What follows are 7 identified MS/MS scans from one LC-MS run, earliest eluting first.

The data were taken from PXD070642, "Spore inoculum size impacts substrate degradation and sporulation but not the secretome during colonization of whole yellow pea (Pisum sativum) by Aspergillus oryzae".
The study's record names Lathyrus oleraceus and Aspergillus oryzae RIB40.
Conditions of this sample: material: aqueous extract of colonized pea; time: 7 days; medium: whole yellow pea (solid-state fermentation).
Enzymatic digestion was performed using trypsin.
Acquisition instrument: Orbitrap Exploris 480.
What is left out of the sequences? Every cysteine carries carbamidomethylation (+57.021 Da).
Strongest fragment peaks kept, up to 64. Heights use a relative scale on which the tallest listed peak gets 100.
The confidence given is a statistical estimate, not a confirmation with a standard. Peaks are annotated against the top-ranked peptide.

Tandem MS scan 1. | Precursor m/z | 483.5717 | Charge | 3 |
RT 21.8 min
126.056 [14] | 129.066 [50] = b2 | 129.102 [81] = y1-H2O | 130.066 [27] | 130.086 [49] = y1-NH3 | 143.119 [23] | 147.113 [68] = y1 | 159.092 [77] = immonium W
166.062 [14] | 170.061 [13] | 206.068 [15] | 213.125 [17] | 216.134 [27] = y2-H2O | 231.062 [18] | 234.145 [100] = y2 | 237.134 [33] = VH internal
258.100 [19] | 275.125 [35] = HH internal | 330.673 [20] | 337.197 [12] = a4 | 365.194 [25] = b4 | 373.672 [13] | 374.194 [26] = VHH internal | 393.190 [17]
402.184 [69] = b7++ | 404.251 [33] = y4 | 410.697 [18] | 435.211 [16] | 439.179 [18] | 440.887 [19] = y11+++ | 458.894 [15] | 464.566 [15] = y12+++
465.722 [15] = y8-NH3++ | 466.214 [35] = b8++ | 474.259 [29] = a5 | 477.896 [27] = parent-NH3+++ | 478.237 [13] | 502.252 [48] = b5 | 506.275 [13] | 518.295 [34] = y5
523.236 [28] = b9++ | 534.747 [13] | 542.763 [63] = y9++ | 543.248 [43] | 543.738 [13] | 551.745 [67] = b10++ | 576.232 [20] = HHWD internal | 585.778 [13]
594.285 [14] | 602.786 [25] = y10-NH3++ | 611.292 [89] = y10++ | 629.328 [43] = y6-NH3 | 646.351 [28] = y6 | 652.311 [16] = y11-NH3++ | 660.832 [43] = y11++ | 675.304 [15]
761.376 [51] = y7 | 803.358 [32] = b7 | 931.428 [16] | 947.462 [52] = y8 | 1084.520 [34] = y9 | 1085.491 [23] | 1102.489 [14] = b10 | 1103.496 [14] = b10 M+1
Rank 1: GAVHHWDQNGLSK
Certainty: 99%

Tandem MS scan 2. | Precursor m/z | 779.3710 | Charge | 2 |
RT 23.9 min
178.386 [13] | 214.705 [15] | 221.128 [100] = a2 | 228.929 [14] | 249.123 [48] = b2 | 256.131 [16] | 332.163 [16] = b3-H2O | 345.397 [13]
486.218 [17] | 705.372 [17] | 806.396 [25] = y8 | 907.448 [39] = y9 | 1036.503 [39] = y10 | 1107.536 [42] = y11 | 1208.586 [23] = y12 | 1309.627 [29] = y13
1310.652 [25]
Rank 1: TFTTAETTTNANSAK
Certainty: 90%

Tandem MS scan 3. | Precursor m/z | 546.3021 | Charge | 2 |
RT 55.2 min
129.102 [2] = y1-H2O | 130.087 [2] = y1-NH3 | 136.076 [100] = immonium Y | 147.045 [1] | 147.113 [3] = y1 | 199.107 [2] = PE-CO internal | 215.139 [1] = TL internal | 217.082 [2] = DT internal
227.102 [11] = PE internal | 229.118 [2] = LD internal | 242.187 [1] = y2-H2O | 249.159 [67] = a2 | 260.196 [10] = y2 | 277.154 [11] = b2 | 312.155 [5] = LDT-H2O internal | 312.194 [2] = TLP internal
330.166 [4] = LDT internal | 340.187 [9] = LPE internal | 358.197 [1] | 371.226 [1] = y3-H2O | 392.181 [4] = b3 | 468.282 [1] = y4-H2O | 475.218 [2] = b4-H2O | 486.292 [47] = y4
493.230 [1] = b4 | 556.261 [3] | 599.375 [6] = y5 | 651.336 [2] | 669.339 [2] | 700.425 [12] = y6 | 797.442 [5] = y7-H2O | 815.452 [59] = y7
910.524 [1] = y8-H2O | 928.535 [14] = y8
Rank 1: YLDTLPEIK
Certainty: 99%

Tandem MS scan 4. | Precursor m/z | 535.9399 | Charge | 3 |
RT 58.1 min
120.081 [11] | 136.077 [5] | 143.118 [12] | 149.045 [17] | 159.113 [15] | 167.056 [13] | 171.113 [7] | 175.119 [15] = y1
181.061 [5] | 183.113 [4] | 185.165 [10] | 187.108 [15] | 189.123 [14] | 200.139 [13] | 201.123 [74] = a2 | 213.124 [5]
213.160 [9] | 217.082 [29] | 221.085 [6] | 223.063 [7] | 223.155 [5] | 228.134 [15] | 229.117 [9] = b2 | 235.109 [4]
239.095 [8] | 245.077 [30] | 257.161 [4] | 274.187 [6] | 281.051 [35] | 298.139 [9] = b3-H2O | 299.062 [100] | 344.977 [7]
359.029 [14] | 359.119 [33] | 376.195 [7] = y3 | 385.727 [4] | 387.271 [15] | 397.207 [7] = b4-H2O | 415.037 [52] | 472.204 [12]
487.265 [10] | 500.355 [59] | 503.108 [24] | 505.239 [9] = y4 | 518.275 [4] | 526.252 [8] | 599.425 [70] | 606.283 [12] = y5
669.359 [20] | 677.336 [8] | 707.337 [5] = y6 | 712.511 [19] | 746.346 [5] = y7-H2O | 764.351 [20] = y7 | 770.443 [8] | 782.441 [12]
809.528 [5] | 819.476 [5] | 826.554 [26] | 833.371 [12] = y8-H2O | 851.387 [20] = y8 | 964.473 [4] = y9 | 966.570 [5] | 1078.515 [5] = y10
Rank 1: DISVLNLSGTTESNR
Certainty: 99%

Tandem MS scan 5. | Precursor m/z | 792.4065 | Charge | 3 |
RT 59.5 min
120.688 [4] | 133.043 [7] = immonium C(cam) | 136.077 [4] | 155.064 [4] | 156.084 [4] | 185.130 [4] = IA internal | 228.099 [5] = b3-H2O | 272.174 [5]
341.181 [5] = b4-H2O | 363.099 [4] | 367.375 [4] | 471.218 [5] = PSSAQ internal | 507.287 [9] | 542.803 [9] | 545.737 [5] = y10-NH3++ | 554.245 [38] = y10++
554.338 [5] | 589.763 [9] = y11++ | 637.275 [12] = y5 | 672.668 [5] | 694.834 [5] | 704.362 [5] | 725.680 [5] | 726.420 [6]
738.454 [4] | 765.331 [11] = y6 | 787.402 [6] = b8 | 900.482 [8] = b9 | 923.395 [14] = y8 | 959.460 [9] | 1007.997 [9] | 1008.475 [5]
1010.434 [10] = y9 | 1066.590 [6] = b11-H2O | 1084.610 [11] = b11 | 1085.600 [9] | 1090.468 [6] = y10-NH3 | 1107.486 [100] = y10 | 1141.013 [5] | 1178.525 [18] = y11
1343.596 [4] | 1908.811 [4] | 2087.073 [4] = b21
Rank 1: GTSITAQQIIAIAPSSAQSCTNR
Certainty: 90%

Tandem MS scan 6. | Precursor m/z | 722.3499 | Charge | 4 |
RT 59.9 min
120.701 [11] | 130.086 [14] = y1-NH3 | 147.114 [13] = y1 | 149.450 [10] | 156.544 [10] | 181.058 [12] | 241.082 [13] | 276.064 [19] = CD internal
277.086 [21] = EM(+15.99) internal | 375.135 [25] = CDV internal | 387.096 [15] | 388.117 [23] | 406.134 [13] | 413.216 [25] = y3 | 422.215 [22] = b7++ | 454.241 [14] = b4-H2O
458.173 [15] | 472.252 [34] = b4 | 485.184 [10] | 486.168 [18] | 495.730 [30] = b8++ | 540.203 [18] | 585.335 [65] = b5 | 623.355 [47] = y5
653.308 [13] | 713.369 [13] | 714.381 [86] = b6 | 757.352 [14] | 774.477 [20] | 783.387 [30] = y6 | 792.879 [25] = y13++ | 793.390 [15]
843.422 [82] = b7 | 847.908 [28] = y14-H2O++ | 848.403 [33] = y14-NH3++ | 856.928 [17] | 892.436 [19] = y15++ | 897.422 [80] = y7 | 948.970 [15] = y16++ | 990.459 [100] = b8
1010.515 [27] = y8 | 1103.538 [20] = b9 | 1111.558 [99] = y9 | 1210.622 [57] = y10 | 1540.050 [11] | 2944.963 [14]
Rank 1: RVDTLEEM(+15.99)LAQCDVVTINCPLHEK
Certainty: 99%

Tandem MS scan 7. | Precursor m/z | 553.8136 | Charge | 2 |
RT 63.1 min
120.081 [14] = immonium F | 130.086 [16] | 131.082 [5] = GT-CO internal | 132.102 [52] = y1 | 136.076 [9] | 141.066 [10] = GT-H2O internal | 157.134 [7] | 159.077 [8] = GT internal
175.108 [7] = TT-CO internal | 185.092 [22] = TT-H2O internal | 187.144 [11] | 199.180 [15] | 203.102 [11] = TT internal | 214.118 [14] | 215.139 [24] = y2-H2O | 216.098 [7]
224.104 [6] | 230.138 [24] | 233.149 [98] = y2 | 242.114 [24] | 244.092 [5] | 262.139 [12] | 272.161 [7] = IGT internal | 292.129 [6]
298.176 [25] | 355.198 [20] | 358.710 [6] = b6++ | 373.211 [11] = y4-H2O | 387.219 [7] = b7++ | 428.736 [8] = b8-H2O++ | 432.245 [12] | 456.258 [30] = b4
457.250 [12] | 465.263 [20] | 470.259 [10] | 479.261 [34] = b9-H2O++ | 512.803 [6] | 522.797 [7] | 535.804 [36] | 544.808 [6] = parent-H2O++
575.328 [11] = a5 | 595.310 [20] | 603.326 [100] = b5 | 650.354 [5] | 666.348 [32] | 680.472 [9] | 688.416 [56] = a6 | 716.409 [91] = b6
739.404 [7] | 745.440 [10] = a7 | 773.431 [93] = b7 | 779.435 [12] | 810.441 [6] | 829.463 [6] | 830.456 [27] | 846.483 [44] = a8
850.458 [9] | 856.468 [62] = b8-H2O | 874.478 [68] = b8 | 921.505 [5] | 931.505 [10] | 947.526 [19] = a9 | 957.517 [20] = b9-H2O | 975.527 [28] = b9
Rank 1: RLGEFIGTTL
Certainty: 99%